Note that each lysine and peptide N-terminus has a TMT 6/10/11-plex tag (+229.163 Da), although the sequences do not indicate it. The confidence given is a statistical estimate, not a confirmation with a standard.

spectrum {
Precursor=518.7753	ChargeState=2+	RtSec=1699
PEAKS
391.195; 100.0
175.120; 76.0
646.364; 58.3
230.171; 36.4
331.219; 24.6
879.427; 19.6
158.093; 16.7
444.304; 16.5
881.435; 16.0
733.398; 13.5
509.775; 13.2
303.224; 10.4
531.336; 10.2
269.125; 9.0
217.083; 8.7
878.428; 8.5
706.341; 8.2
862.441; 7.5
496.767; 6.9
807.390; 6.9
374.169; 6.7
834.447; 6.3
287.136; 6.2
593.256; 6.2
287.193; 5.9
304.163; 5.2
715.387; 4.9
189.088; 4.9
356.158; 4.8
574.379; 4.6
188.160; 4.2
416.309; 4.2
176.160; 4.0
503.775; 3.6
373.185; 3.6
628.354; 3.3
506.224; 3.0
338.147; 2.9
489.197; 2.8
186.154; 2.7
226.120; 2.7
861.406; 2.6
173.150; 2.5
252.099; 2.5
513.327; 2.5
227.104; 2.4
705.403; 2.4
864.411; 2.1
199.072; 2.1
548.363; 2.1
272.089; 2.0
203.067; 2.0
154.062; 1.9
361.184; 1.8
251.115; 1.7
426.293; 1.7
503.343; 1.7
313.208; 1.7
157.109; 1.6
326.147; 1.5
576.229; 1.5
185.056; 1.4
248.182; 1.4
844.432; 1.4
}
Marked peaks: 175.120 is y1; 304.163 is y2; 391.195 is y3; 506.224 is y4; 593.256 is y5; 706.341 is y6; 331.219 is b1; 444.304 is b2; 531.336 is b3; 646.364 is b4; 733.398 is b5; 862.441 is b6; 157.109 is y1-H2O; 158.093 is y1-NH3; 287.136 is y2-NH3; 373.185 is y3-H2O; 374.169 is y3-NH3; 489.197 is y4-NH3; 576.229 is y5-NH3; 426.293 is b2-H2O; 513.327 is b3-H2O; 628.354 is b4-H2O; 715.387 is b5-H2O; 844.432 is b6-H2O; 303.224 is a1; 416.309 is a2; 503.343 is a3; 705.403 is a5; 834.447 is a6; 509.775 is prec-H2O(2+); 185.056 is int(SD-H2O); 189.088 is int(SE-CO); 199.072 is int(SE-H2O); 203.067 is int(SD); 217.083 is int(SE); 230.171 is tag ion
Likeliest peptide: TLSDSER (secure, 99%)
Formula: C39[13C]4H74N11[15N]O17
Calculated monoisotopic mass: 1035.5399 Da
Cleavages seen: 6 of 6
Source protein: LD23856p (FBgn 33734, Q7K4T8)
Protein's organism: Drosophila melanogaster
Measured neutral mass: 1035.536 Da
Stretches of unproven order: none

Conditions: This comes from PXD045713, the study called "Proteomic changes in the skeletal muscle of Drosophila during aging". The analysed material came from Drosophila melanogaster. Conditions of this sample: run type: fraction series; strain: w1118; material: thorax (skeletal muscle), male; mixed conditions: age 1 week and 8 weeks; fraction: 2. The protease used was trypsin. Setup: Orbitrap Fusion, HCD.